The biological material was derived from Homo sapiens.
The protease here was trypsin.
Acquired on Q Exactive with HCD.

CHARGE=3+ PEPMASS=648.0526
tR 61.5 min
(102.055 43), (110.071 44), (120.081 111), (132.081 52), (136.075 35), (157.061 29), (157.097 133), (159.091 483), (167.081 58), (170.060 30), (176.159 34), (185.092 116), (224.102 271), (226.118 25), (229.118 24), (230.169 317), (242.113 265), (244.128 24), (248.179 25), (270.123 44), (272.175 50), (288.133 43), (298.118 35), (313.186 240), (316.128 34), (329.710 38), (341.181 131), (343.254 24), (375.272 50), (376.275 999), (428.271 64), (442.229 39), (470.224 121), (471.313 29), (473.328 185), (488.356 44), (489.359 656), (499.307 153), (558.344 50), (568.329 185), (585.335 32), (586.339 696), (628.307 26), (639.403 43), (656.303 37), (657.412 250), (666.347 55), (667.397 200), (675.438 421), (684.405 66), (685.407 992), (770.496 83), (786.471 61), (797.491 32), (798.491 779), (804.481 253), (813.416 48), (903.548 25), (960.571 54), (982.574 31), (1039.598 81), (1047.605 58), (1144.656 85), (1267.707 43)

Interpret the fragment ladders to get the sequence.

Precursor record: m/z 648.0526 | charge 3+ | neutral mass 1941.136 Da.

y series, C-terminal residue first, counted from water plus a proton (19.018):
y1 376.275: +357.257 = K(+229.16)
y2 489.359: +113.084 = L/I
y3 675.438: +186.079 = W
y4 804.481: +129.043 = E
y5 903.548: +99.067 = V
y6 960.571: +57.023 = G
y7 1047.605: +87.034 = S
y8 1144.656: +97.051 = P
From the last y ion to the intact peptide (MH+): 797.49 = an unassigned stretch

Beginning at a proton (1.007), read the b ions from the N-terminus:
b2 428.271: +427.264 = a gap that fits P + T, after taking off the terminal +229.16 (order open)
b3 499.307: +71.036 = A
b4 586.339: +87.032 = S
b5 685.407: +99.068 = V
b6 798.491: +113.084 = L/I
b8 982.574: +184.083 = a gap that fits P + S (order open)
b9 1039.598: +57.024 = G
b11 1267.707: +228.109 = a gap that fits D + L/I, or E + V, or M + P (order open)
From: last b ion; to: whole peptide (MH+ - H2O); difference: 656.43 = an unassigned stretch

Together the steps give (427.264 Da)ASVLPSGVEWLK(tmt), with each open stretch written as its mass. L is written for L/I.

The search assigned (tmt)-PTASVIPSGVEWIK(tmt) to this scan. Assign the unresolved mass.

Gap 427.264 -> (tmt)-PT (427.263)
Whole peptide: calculated 1941.134 Da, measured 1941.136.

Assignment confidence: 0.99
Fragment matches: 376.275 is y1, 489.359 is y2, 675.438 is y3, 804.481 is y4, 903.548 is y5, 960.571 is y6, 1047.605 is y7, 1144.656 is y8, 428.271 is b2, 499.307 is b3, 586.339 is b4, 685.407 is b5, 798.491 is b6, 982.574 is b8, 1039.598 is b9, 1267.707 is b11, 329.710 is y3-17(2+), 786.471 is y4-18, 568.329 is b4-18, 667.397 is b5-18, 471.313 is a3, 558.344 is a4, 657.412 is a5, 770.496 is a6, 157.097 is internal GV, 167.081 is internal PS-18, 185.092 is internal PS, 224.102 is internal PSG-18, 226.118 is internal SGV-18, 229.118 is internal VE, 242.113 is internal PSG, 244.128 is internal SGV, 288.133 is internal EW-28, 298.118 is internal EW-18, 316.128 is internal EW, 341.181 is internal PSGV, 470.224 is internal PSGVE, 656.303 is internal PSGVEW, 102.055 is imm. E, 159.091 is imm. W, 230.169 is tag ion